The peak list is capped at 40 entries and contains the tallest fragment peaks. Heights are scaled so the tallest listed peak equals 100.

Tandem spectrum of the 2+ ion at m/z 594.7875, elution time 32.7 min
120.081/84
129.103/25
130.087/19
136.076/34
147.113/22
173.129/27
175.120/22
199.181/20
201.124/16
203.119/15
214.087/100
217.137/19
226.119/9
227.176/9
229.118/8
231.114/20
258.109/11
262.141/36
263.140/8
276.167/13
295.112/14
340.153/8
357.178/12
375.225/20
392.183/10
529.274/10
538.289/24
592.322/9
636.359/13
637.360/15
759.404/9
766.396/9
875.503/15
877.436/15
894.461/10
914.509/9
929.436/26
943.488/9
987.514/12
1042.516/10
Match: FM[+15.9949]QEVYLDK (0.99)
Matched intensity: 48%
Bond coverage: 7 of 8
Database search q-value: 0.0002
Organism: Homo sapiens
Precursor neutral mass: 1187.560 Da
Assigned peaks:
- 147.113: y1
- 262.141: y2
- 375.225: y3
- 538.289: y4
- 637.360: y5
- 766.396: y6
- 894.461: y7
- 295.112: b2
- 129.103: y1-H2O
- 130.087: y1-NH3
- 877.436: y7-NH3
- 231.114: b2-CH4SO
- 357.178: internal-QEV
- 392.183: internal-EVY
- 120.081: Imm-F
- 136.076: Imm-Y

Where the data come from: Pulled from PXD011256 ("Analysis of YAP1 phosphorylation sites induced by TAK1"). Sample: Homo sapiens. Conditions of this sample: strain: HEK293T; material: cells; genotype: Flag-YAP with HA-TAK1 overexpression; extract: anti-Flag immunoprecipitate (YAP). The protease here was trypsin. Fragmentation was carried out by HCD, with LTQ Orbitrap Elite as the instrument.